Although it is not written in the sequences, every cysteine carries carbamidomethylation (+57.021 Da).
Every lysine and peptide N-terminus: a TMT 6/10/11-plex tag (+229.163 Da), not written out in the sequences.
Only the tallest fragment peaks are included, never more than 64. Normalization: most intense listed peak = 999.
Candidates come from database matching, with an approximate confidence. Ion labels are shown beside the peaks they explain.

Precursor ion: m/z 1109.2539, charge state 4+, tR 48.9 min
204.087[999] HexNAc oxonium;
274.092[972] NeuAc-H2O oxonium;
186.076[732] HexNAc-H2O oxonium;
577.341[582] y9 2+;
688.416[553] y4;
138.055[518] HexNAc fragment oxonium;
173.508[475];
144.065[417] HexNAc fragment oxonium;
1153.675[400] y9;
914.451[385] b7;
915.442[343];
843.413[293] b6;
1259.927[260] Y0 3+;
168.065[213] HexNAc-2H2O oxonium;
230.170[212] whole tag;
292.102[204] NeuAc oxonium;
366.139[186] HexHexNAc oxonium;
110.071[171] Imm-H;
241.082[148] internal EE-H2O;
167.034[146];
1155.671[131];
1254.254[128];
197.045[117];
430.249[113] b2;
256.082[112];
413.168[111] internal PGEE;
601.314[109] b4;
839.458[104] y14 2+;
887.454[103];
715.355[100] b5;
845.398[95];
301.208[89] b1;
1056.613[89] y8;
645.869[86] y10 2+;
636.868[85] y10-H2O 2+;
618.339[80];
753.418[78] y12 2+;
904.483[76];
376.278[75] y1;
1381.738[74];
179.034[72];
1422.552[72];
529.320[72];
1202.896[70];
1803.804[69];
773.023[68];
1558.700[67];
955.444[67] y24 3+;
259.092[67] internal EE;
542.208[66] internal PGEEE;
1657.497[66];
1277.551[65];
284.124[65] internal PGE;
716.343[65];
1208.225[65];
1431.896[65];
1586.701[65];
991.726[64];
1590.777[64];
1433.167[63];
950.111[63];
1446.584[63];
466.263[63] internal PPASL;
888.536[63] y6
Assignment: AEGNNQAPGEEEEEEEEATNTHPPASLPSQK + O-linked sugar of composition HexNAc1Hex1NeuAc1 (+656.228 Da) (site open)
Certainty: fairly confident
Competing matches: nothing close
Neutral mass: 4432.986 Da

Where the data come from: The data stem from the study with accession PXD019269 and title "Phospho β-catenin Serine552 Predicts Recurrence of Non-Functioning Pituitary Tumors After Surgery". Sample: Homo sapiens. Sample conditions: material: pituitary tumour tissue; clinical group: non-functioning pituitary tumour; extract: TiO2 phosphopeptide enrichment; tmt channels: non-invasive/non-recurrent (126), invasive (127, 129), recurrent (130); fraction: bRPLC fraction 3. Protease: trypsin. Tandem mass spectra were obtained on LTQ Orbitrap by means of HCD fragmentation.